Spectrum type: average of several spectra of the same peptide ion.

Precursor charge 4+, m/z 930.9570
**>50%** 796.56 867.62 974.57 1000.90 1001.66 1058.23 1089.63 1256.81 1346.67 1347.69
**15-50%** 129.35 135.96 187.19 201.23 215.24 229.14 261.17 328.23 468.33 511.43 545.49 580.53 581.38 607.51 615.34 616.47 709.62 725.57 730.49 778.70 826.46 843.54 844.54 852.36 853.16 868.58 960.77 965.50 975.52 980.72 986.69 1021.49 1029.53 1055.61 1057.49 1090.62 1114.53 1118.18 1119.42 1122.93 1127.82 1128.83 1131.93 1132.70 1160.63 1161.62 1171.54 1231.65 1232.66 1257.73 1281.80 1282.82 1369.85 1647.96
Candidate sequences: {"DTEIRDLMDAADIDNNGTIDYIEFIAATLHLNK": 0.99}
PTMs: none
Molecular formula: C161H254N42O57S
Order not shown by the fragments: D1-R5, D14-I19, D20-Y21, T28-L29, H30-L31, N32-K33
Peak identities: b12 (1346.67), b9 (1089.63), y8 (867.62), b12 isotope (1347.69), y11 (1256.81), y7 (796.56), b8 (974.57), b9 isotope (1090.62), y11 isotope (1257.73), y8 isotope (868.58), b10 (1160.63), y9 (980.72), y10 (1127.82), b11 (1231.65), b7 (843.54), b10 isotope (1161.62), y4 (511.43), y6 (725.57), y5-NH3 or b11-H2O++ (607.51), b8 isotope (975.52), b11++ (616.47), b11 isotope (1232.66), b9++ (545.49), b3-H2O (328.23), b5 (615.34), y10 isotope (1128.83), y2 (261.17), y14 (1647.96), y12 (1369.85), y20++ (1131.93), b7-NH3 (826.46), b6 (730.49)

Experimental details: Taxonomy: Zea mays. Fragmentation mode: HCD. Expect fragment mass errors of up to 0.5 m/z.